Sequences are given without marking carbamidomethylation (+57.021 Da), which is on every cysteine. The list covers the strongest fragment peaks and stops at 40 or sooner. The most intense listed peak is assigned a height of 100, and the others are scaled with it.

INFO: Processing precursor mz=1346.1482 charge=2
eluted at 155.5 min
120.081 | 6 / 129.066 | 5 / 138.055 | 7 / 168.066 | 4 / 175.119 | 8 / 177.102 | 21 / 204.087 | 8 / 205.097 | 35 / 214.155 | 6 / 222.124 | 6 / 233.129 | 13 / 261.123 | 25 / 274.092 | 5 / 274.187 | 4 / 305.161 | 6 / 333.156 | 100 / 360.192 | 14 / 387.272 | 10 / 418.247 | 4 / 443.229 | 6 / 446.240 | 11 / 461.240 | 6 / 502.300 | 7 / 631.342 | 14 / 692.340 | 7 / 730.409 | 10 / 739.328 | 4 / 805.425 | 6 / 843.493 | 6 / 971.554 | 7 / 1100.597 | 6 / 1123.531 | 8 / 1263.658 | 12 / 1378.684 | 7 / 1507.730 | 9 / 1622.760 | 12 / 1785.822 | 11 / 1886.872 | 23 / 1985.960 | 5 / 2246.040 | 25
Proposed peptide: GFQIPYVTYDEDYEQLVEDIVR
Confidence in the match: secure
Lower-ranked matches: none in contention
Monoisotopic mass: 2690.2752 Da
Error: +2.5 ppm
Intensity explained: 88%
Source protein: Signal peptide, CUB and EGF-like domain-containing protein 3 (SCUBE3, Q8IX30)
Location: 908-929
Residues whose order the peaks leave open: G1-F2, P5-V7
Fragment annotation:
120.081 | 6 Imm-F / 129.066 | 5 none / 138.055 | 7 none / 168.066 | 4 none / 175.119 | 8 y1 / 177.102 | 21 a2 / 204.087 | 8 none / 205.097 | 35 b2 / 214.155 | 6 none / 222.124 | 6 none / 233.129 | 13 int PY-28 / 261.123 | 25 int PY / 274.092 | 5 none / 274.187 | 4 y2 / 305.161 | 6 a3 / 333.156 | 100 b3 / 360.192 | 14 int PYV / 387.272 | 10 y3 / 418.247 | 4 a4 / 443.229 | 6 none / 446.240 | 11 b4 / 461.240 | 6 int PYVT / 502.300 | 7 y4 / 631.342 | 14 y5 / 692.340 | 7 none / 730.409 | 10 y6 / 739.328 | 4 int PYVTYD / 805.425 | 6 b7 / 843.493 | 6 y7 / 971.554 | 7 y8 / 1100.597 | 6 y9 / 1123.531 | 8 y18^2 / 1263.658 | 12 y10 / 1378.684 | 7 y11 / 1507.730 | 9 y12 / 1622.760 | 12 y13 / 1785.822 | 11 y14 / 1886.872 | 23 y15 / 1985.960 | 5 none / 2246.040 | 25 y18

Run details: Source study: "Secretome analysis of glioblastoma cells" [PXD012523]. The biological source of the sample is Homo sapiens. The sample: strain: LN308 glioblastoma cell line; material: conditioned medium (secretome); medium: serum-free DMEM; extract: ethanol-precipitated proteins, tryptic digest. Peptides were generated by digestion with trypsin. Mass spectrometer: Q Exactive. Fragmentation method: HCD.